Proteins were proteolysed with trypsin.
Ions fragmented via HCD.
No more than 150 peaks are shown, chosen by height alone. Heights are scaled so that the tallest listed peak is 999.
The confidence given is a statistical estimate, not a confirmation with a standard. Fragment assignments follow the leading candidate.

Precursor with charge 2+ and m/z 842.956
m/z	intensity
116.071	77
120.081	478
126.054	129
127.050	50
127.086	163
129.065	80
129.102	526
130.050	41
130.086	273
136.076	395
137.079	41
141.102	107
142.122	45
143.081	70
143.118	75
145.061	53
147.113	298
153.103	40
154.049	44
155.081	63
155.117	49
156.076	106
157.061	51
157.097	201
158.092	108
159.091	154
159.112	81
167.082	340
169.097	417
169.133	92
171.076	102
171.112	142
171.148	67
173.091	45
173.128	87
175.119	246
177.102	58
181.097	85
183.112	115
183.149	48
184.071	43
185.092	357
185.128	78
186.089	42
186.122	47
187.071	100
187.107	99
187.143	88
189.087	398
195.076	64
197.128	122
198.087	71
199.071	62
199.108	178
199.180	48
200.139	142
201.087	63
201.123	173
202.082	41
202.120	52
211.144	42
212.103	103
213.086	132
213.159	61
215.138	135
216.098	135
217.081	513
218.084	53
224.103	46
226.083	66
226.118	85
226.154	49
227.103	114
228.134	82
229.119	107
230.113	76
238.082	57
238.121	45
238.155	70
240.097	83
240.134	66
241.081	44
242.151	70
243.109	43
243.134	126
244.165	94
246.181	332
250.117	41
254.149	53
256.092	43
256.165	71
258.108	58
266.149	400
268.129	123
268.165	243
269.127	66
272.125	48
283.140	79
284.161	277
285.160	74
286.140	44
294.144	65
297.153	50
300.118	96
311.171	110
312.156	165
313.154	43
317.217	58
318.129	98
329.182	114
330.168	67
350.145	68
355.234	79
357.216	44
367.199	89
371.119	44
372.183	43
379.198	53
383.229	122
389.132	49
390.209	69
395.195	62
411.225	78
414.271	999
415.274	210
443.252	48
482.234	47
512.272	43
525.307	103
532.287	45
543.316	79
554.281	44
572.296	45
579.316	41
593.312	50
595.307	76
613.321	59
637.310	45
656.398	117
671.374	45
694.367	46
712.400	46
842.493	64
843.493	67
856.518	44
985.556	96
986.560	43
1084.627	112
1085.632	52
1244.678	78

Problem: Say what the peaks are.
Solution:
147.113: y1
246.181: y2
317.217: y3
414.271: y4
543.316: y5
656.398: y6
856.518: y8
985.556: y9
1084.627: y10
217.081: b2
318.129: b3
129.102: y1-H2O
130.086: y1-NH3
525.307: y5-H2O
199.071: b2-H2O
300.118: b3-H2O
189.087: a2
266.149: internal PSV-H2O
268.129: internal TPS-H2O
268.165: internal PAV
284.161: internal PSV
286.140: internal TPS
312.156: internal VET-H2O
330.168: internal VET
383.229: internal PSVV
411.225: internal LEPA
443.252: internal ETVL
512.272: internal PSVVE
613.321: internal PSVVET
218.084: b2 M+1
415.274: y4 M+1
986.560: y9 M+1
1085.632: y10 M+1

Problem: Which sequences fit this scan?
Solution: SETPSVVETVLEPAVK, probability 99%

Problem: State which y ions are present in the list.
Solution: y1, y2, y3, y4, y5, y6, y8, y9 and y10.

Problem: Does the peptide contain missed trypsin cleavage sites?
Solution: It has none.

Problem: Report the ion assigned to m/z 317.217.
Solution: The ion y3 gives the peak at m/z 317.217; it corresponds to the last 3 residues (AVK), charge 1+.